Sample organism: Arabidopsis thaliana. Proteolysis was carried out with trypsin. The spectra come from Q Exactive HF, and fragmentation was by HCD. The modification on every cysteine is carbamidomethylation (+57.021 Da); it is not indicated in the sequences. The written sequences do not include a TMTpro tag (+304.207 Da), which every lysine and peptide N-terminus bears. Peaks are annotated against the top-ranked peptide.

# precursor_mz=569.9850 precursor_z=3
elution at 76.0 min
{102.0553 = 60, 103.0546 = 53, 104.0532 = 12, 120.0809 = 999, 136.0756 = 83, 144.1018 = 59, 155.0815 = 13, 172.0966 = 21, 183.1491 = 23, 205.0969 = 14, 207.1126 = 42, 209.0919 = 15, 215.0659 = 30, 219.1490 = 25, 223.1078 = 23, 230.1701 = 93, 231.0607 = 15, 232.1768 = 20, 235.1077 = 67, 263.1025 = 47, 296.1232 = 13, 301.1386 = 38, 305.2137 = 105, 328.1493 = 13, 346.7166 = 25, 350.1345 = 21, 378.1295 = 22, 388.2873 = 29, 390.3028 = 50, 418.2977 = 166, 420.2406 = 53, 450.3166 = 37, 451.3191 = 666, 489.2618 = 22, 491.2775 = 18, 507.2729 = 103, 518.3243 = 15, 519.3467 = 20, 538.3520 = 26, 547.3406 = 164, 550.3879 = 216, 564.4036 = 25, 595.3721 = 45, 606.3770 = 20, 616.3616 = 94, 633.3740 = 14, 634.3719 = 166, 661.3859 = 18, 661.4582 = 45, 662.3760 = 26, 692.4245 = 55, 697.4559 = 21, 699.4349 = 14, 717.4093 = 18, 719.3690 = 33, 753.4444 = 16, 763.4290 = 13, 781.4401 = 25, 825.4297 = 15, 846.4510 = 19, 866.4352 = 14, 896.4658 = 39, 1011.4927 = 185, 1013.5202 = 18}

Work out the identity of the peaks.
102.0553,immonium E
120.0809,immonium F
207.1126,int. SF-CO
231.0607,int. DD
235.1077,int. SF
263.1025,int. FD
305.2137,tag ion
350.1345,int. SFD
378.1295,int. FDD
390.3028,a_1+
418.2977,b_1+
451.3191,y_1+
519.3467,a_2+
547.3406,b_2+
550.3879,y_2+
606.3770,a_3+
616.3616,b_3-H2O+
634.3719,b_3+
697.4559,y_3+
753.4444,a_4+
763.4290,b_4-H2O+
781.4401,b_4+
896.4658,b_5+
1011.4927,b_6+

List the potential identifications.
1. IESFDDFVK (confidence 99%)